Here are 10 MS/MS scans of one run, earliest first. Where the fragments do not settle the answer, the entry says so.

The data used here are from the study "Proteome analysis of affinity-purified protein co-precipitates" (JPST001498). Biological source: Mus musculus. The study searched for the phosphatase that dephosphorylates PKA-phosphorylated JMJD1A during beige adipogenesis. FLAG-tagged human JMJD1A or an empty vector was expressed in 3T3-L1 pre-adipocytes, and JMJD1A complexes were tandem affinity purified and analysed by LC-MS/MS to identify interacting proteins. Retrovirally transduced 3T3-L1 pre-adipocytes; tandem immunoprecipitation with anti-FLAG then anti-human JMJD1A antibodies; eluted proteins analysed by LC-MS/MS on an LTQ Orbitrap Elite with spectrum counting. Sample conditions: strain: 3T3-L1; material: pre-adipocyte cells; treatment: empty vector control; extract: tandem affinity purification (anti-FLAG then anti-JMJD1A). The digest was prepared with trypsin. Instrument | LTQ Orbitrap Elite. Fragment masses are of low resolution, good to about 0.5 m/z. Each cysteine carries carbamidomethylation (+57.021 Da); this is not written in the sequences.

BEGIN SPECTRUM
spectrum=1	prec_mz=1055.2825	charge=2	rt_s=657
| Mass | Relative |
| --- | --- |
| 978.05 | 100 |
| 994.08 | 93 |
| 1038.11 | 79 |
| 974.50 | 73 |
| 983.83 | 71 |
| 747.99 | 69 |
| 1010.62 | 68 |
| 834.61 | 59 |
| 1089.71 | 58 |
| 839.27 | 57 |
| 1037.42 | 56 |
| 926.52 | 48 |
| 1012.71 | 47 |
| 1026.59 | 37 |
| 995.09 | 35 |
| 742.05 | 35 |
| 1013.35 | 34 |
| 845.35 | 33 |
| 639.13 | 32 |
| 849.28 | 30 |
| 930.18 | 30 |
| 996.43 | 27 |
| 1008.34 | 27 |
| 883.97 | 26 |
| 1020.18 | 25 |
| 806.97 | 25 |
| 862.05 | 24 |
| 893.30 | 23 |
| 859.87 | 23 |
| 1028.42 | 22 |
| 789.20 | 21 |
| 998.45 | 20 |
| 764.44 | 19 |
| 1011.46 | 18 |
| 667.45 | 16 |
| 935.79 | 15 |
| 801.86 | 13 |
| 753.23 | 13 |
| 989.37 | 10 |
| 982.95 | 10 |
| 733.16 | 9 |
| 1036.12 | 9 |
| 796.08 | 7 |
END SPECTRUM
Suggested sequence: no peptide assigned

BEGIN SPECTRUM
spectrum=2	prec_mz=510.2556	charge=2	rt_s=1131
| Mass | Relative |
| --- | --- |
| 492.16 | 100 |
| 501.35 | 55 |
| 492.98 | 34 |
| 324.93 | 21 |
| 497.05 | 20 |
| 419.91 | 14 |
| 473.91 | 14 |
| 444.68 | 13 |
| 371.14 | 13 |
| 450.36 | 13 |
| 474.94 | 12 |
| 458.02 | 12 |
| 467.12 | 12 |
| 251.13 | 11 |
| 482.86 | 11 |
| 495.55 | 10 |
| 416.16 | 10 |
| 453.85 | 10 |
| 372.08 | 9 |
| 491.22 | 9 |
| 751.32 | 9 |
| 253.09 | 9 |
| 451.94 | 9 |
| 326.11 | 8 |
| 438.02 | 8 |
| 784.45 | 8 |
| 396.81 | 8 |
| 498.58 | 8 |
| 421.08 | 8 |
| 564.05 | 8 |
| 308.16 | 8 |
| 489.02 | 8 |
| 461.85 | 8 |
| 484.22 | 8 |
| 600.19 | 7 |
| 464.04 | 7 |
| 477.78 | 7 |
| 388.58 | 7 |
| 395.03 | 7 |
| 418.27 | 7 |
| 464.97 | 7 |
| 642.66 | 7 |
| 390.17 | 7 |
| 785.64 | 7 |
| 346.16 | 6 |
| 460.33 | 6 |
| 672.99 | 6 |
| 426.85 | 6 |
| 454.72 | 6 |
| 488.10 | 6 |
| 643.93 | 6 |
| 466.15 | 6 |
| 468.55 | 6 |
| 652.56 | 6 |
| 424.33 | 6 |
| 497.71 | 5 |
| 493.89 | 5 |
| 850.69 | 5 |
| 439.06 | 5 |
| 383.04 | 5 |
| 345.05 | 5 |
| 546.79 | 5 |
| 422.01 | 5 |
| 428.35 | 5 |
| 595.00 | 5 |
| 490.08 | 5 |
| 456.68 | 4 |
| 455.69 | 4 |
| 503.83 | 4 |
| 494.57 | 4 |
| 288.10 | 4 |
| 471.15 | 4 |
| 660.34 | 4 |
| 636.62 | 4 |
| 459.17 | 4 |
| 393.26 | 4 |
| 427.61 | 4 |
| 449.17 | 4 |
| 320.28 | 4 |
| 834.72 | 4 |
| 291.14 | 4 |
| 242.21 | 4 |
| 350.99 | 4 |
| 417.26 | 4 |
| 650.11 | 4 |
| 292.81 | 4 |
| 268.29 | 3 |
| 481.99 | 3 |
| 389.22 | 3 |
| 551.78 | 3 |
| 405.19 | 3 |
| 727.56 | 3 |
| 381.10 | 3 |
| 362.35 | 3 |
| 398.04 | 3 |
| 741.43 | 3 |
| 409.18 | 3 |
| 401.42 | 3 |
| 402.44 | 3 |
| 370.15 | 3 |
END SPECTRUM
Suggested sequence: not identified

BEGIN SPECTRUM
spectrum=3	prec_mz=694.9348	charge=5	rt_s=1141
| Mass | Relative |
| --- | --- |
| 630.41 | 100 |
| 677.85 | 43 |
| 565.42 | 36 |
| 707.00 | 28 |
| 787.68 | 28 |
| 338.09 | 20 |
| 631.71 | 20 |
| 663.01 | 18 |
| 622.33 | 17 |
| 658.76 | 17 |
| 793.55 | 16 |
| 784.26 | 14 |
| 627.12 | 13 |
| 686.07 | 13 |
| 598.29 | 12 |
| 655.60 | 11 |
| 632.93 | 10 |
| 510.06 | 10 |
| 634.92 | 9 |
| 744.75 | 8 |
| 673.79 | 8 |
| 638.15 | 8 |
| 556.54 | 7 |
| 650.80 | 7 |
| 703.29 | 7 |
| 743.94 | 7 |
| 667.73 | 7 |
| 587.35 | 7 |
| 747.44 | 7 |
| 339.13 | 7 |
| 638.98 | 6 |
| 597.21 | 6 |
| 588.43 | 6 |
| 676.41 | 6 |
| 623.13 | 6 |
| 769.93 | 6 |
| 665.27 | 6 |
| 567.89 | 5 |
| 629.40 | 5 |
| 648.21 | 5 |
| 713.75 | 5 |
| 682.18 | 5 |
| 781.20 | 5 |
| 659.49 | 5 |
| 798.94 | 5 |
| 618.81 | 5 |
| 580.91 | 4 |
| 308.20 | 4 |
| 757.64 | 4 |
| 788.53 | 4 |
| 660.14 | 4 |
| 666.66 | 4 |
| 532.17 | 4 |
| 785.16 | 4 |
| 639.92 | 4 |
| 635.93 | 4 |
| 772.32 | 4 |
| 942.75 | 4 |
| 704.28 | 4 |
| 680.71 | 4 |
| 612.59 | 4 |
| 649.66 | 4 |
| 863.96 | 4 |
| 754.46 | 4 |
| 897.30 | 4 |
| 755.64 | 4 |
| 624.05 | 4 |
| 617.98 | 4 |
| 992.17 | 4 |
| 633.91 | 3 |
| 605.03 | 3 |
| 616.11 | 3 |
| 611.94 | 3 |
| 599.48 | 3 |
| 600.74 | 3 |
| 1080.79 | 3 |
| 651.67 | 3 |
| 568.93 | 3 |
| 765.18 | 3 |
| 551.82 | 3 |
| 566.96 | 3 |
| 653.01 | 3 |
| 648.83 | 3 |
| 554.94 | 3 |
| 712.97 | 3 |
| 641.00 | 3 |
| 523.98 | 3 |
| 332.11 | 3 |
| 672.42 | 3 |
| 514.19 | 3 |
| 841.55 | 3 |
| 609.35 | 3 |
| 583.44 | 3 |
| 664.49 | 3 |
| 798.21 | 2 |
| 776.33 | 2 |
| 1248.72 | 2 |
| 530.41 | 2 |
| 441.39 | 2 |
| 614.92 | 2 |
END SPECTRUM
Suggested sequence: unknown

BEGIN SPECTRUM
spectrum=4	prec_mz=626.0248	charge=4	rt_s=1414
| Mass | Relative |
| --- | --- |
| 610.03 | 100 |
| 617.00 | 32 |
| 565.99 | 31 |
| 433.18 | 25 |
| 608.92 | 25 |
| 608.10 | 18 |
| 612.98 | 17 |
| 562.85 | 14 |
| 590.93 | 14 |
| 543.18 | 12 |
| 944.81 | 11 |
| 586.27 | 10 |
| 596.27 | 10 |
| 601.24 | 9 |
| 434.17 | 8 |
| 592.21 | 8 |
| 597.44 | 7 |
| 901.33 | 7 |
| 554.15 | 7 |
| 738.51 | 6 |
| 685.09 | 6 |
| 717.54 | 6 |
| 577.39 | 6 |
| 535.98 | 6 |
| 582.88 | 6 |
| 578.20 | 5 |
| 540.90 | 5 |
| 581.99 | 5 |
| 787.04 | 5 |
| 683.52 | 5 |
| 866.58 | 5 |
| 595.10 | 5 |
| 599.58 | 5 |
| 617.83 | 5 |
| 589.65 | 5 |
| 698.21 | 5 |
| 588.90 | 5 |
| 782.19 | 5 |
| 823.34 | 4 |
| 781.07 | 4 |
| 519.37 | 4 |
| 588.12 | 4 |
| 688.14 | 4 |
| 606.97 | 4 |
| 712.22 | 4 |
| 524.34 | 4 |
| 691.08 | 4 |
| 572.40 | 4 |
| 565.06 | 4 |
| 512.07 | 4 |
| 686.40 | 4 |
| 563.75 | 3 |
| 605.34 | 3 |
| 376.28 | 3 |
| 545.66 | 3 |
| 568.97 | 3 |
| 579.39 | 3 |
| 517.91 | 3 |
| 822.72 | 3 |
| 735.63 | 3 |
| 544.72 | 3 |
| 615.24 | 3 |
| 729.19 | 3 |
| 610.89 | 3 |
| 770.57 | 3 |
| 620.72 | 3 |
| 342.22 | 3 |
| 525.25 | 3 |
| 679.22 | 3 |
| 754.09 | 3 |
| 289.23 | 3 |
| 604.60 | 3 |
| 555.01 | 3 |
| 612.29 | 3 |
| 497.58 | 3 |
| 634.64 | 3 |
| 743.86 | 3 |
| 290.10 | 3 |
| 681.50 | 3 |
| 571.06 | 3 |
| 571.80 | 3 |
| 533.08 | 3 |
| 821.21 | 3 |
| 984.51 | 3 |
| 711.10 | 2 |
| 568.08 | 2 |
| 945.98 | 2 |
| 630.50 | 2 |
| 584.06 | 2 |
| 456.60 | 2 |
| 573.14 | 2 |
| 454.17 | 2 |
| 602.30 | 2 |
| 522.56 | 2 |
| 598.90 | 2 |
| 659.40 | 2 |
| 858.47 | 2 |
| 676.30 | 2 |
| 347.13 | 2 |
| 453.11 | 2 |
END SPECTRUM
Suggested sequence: AAFGGSGGRGSSSGGGYSSGSSSYGSGGR
Assignment confidence: firm
Bonds covered: 5 of 28 | Species: Homo sapiens
Assigned peaks: [(289.23, "y3"), (347.13, "b4"), (433.18, "y5"), (434.17, "y5 isotope"), (596.27, "y6"), (605.34, "b8"), (617.00, "b16-18^2+"), (944.81, "b23-18^2+ or b23-17^2+")]

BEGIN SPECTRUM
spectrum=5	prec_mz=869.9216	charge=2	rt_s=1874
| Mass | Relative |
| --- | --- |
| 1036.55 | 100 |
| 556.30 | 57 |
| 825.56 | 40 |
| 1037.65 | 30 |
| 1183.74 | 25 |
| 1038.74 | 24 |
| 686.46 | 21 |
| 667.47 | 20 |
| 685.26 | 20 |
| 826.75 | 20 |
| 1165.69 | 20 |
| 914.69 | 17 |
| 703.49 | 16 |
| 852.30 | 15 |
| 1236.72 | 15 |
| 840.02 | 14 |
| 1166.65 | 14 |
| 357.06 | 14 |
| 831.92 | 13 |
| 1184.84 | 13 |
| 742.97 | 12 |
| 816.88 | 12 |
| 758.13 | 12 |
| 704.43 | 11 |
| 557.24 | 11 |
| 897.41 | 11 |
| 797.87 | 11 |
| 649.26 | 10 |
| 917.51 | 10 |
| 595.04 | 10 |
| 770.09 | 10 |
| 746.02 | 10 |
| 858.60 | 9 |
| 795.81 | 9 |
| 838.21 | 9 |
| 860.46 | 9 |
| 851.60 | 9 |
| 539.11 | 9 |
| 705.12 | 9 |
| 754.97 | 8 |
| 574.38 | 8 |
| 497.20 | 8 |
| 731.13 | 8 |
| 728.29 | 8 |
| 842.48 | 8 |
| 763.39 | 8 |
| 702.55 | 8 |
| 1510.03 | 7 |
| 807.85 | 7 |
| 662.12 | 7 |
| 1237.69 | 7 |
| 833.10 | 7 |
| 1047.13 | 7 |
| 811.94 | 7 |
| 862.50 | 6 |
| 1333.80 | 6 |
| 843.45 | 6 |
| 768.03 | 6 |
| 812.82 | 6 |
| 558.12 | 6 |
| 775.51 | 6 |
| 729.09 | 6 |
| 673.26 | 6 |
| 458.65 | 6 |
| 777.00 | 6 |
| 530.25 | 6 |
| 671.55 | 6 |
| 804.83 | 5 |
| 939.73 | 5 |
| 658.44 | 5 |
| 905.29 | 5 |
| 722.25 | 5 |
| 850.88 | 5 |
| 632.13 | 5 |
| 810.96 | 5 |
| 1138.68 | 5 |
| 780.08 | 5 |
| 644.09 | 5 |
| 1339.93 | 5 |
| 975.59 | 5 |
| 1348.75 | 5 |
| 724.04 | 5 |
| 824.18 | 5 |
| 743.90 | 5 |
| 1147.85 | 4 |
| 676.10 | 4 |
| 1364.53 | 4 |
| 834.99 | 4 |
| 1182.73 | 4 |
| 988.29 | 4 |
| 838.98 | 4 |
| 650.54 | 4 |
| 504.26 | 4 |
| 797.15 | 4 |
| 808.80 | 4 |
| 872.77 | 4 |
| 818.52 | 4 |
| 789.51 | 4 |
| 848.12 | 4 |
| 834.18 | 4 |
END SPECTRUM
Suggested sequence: ETCLAYSVGSPAEQVK
Assignment confidence: tentative
Assigned peaks: [(504.26, "b4"), (574.38, "y5"), (671.55, "y6"), (754.97, "y14^2+"), (825.56, "b7"), (826.75, "b7 isotope"), (914.69, "y9"), (1165.69, "b11"), (1166.65, "b11 isotope"), (1236.72, "b12"), (1237.69, "b12 isotope")]

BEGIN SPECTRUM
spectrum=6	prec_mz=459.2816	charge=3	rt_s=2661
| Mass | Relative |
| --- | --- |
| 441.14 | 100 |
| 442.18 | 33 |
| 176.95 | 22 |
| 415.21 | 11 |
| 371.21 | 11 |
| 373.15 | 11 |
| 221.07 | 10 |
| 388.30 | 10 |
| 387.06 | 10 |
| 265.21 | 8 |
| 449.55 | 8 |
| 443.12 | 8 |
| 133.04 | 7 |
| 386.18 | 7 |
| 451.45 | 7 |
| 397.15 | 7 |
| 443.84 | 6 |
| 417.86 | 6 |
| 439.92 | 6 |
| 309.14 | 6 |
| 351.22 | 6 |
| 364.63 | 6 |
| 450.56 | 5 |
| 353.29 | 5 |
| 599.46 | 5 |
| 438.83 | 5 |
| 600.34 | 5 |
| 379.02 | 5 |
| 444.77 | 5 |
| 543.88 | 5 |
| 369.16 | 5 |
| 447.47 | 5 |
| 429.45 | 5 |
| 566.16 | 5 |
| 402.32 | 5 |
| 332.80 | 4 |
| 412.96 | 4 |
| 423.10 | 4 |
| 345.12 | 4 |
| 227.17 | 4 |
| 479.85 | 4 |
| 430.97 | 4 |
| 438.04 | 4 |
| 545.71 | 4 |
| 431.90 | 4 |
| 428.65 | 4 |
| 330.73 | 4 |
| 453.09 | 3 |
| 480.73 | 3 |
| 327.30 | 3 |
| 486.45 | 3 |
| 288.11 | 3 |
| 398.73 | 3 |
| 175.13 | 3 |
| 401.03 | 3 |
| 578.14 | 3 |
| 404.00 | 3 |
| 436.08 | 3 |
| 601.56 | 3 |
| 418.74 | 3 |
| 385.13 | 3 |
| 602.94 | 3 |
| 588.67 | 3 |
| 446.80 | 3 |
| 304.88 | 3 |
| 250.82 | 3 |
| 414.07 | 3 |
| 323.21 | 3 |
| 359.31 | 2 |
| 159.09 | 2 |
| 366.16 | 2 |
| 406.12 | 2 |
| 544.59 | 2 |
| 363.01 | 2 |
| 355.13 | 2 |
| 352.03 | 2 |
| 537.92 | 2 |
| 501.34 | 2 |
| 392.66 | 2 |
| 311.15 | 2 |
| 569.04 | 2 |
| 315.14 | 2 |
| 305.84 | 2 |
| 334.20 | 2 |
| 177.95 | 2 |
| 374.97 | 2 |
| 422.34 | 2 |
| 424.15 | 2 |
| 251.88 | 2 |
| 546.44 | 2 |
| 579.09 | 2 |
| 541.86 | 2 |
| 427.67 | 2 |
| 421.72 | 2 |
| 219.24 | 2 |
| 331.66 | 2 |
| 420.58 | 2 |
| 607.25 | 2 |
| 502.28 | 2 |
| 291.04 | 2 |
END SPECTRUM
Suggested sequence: unknown

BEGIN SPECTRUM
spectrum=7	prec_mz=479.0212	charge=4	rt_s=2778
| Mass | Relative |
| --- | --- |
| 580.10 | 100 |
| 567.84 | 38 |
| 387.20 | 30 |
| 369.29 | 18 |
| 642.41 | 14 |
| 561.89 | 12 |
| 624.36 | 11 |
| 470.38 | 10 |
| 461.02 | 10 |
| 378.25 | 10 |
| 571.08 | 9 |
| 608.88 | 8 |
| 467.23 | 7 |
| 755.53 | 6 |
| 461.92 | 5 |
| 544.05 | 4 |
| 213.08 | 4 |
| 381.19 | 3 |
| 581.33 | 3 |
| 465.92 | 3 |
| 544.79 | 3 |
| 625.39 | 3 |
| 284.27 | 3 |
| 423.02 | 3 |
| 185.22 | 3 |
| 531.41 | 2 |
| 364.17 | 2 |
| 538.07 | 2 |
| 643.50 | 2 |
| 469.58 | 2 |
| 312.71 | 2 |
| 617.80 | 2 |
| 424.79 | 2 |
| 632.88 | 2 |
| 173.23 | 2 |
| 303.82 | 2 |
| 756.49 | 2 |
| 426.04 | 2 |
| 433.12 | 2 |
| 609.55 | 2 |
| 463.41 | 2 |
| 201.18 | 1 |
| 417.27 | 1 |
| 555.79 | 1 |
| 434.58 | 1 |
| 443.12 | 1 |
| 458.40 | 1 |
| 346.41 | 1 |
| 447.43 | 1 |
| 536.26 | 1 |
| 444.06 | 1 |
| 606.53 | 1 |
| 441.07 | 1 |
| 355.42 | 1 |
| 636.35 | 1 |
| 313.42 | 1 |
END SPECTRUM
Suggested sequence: VIAPSSSLPTSLTIHHPR
Assignment confidence: good
Bonds covered: 5 of 17 | Species: Homo sapiens
Assigned peaks: [(185.22, "a2"), (213.08, "b2"), (284.27, "b3"), (378.25, "b8^2+"), (387.20, "y10^3+"), (531.41, "y9^2+"), (567.84, "y16^3+"), (571.08, "y10-18^2+"), (580.10, "y10^2+"), (624.36, "b7-18"), (625.39, "b7-18 isotope"), (642.41, "b7"), (643.50, "b7 isotope"), (755.53, "b8"), (756.49, "b8 isotope")]

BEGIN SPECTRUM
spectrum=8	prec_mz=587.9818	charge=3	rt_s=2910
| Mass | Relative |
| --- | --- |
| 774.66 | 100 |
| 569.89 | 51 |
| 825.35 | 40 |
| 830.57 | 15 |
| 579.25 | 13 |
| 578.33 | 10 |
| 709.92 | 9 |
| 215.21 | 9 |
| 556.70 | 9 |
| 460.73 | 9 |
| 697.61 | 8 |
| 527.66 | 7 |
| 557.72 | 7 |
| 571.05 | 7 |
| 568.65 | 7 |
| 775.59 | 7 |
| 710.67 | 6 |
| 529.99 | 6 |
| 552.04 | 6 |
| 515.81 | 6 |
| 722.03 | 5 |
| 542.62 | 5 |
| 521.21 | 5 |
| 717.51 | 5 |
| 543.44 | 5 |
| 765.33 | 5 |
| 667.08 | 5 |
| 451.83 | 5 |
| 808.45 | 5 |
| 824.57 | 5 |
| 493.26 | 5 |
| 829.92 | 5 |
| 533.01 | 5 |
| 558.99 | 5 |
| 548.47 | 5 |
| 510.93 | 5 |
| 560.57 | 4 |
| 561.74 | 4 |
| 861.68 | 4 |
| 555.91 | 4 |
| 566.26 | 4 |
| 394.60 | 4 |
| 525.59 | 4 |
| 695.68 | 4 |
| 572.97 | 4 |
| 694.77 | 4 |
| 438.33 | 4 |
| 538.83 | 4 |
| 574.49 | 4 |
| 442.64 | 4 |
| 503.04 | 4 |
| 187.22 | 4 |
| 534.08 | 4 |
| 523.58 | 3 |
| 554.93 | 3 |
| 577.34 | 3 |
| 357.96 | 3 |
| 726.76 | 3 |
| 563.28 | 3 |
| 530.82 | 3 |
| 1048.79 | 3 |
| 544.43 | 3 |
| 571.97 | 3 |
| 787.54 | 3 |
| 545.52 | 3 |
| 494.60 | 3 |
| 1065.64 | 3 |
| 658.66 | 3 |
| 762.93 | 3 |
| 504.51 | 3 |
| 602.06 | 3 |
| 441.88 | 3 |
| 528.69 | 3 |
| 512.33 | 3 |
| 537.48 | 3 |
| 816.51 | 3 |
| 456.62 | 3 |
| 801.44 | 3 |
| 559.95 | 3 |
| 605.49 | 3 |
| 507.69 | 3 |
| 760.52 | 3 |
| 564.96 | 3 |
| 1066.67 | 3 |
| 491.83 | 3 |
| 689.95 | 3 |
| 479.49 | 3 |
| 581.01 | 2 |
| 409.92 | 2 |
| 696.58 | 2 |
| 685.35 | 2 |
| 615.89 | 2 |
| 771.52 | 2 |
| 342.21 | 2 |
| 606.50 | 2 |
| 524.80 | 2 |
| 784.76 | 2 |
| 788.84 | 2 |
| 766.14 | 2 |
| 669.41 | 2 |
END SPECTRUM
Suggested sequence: no peptide assigned

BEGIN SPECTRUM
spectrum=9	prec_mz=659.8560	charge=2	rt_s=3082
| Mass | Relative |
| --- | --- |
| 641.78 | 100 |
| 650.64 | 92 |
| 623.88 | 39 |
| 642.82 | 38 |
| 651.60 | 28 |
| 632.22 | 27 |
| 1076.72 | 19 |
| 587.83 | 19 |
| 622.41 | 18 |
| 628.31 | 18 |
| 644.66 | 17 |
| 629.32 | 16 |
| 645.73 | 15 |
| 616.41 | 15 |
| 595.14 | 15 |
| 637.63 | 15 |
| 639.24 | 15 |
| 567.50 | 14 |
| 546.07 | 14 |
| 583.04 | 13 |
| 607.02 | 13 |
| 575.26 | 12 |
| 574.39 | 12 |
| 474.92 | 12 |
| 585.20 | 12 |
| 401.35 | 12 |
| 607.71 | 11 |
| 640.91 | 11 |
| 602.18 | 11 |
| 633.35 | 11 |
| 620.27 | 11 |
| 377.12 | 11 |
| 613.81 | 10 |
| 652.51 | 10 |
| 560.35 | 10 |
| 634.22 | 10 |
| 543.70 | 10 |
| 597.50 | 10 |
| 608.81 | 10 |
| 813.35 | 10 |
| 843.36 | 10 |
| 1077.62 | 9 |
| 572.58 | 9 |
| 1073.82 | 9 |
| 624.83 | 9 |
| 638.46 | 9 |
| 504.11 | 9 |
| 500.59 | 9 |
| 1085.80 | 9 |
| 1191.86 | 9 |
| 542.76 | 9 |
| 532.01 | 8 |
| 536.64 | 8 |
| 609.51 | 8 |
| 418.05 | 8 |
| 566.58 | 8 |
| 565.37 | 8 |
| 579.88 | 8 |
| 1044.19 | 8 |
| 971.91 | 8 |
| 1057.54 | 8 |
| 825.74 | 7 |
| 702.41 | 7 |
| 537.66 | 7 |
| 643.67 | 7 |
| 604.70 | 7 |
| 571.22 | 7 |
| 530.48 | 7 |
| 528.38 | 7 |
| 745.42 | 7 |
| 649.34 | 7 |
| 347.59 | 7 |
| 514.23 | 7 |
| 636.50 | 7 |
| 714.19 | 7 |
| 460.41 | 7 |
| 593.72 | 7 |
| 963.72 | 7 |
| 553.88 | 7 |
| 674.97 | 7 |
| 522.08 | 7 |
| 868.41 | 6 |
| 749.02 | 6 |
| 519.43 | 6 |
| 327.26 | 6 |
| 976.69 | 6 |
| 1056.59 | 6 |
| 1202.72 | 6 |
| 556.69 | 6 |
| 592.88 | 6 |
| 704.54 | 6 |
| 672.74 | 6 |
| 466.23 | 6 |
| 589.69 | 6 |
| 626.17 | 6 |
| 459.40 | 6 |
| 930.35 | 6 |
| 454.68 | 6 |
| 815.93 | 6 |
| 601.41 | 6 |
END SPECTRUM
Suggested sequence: no reliable match

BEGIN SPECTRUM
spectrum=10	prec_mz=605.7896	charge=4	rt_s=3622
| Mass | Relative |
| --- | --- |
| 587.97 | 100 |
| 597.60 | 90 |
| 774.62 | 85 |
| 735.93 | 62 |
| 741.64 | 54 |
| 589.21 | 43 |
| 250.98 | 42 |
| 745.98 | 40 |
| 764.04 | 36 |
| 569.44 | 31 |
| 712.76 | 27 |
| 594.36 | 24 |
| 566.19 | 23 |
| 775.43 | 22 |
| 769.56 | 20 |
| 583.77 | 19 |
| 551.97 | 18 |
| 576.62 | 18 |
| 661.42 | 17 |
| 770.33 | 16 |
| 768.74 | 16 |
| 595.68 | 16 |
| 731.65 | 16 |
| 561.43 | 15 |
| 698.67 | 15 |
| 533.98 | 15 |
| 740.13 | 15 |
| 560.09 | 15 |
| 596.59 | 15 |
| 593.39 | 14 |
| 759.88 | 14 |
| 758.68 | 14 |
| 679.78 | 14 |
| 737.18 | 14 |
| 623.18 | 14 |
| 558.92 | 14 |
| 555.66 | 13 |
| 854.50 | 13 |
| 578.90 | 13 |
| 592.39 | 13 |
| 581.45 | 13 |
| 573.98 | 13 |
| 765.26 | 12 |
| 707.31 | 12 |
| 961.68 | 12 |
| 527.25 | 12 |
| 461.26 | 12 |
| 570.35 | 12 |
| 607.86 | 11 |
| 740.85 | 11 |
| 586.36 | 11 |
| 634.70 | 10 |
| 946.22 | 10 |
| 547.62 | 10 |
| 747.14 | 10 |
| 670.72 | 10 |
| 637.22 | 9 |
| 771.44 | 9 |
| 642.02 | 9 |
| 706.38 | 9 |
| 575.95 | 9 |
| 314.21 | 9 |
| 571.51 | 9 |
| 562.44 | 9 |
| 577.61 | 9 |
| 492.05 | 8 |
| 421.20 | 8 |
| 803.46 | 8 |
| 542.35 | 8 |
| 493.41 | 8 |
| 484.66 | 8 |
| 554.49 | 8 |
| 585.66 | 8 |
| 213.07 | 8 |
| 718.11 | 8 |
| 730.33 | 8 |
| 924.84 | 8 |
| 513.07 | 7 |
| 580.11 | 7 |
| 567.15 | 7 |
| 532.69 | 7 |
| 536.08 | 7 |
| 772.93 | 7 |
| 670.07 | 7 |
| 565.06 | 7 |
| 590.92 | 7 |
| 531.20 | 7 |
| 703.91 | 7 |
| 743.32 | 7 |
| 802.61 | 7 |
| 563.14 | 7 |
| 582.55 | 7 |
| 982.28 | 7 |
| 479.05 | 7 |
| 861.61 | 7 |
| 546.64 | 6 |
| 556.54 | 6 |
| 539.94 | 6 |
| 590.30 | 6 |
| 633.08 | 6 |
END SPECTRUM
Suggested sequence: no confident match